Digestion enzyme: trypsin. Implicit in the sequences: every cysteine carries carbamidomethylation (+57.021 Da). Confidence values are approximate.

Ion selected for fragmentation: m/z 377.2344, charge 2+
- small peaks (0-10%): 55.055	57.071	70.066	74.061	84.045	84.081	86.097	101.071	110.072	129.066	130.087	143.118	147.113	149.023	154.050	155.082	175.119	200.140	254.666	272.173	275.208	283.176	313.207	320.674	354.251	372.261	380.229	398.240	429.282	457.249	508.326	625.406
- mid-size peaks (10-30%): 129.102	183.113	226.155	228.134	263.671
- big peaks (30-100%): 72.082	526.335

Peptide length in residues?
The peptide is 8 residues long.

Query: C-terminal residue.
That is lysine (K).

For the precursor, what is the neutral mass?
752.454 Da = 2 × (m/z − 1.00728).

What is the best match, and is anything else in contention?
GAVPGPKK
ID confidence: secure, 99%
Other contenders: none

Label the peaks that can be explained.
70.066 imm. P, 72.082 imm. V, 84.081 imm. K-NH3, 101.071 a2, 129.066 b2, 129.102 y1-H2O, 130.087 y1-NH3, 147.113 y1, 155.082 internal-PG, 200.140 a3, 226.155 internal-PK, 228.134 b3, 263.671 y5++, 275.208 y2, 283.176 internal-GPK, 313.207 y6++, 354.251 y3-H2O, 372.261 y3, 380.229 internal-PGPK, 429.282 y4, 526.335 y5, 625.406 y6

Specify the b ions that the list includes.
b2 and b3.

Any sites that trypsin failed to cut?
The peptide has 1, after K7.

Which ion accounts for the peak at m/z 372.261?
At m/z 372.261 the ion is y3, which denotes the last 3 residues (PKK), charge 1+.

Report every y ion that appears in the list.
y1, y2, y3, y4, y5 and y6.